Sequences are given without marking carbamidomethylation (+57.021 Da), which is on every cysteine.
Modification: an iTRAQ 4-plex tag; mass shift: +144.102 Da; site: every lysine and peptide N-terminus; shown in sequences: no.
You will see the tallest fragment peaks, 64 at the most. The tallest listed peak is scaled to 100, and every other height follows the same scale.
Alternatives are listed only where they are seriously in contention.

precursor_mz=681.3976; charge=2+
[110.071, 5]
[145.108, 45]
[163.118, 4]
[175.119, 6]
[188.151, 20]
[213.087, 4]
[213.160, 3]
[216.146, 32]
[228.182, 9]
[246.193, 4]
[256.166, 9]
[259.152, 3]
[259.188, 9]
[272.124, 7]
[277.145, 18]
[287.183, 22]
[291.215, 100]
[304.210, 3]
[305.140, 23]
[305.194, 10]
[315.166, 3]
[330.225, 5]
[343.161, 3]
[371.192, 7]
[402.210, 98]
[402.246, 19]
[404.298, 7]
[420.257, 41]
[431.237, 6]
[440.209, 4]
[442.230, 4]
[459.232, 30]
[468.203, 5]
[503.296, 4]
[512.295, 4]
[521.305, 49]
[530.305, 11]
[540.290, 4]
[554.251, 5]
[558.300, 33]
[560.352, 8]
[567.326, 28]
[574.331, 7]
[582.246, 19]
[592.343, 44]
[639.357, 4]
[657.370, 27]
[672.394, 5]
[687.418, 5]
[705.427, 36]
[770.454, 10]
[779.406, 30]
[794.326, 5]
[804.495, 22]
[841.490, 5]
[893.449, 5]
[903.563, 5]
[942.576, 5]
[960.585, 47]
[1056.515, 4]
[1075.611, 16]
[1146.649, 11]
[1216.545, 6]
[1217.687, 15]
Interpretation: AAN[+0.9840]GVVLATEK (99%)
PTMs: deamidation on N3
Calculated mass: 1360.7806 Da
Precursor error: +0.1 ppm
Backbone bonds with an ion: 10 of 10
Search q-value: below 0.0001
Residues the ladder does not order: none
Peak identities:
m/z 291.215: y1
m/z 420.257: y2
m/z 521.305: y3
m/z 592.343: y4
m/z 705.427: y5
m/z 804.495: y6
m/z 903.563: y7
m/z 960.585: y8
m/z 1075.611: y9
m/z 1146.649: y10
m/z 216.146: b1
m/z 287.183: b2
m/z 402.210: b3
m/z 459.232: b4
m/z 558.300: b5
m/z 657.370: b6
m/z 770.454: b7
m/z 841.490: b8
m/z 402.246: y2-H2O
m/z 503.296: y3-H2O
m/z 574.331: y4-H2O
m/z 687.418: y5-H2O
m/z 942.576: y8-H2O
m/z 540.290: b5-H2O
m/z 639.357: b6-H2O
m/z 188.151: a1
m/z 259.188: a2
m/z 431.237: a4
m/z 530.305: a5
m/z 672.394: precursor-H2O++
m/z 213.160: internal-VL
m/z 256.166: internal-GVV
m/z 272.124: internal-N[+0.9840]GV
m/z 343.161: internal-AN[+0.9840]GV
m/z 371.192: internal-N[+0.9840]GVV
m/z 145.108: tag ion

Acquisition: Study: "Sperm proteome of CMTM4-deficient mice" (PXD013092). The sample originates from Mus musculus. Recorded for this sample: material: sperm; itraq mix: Cmtm4 knockout and wild type. Digestion: trypsin. Measurements were performed with Q Exactive as the instrument.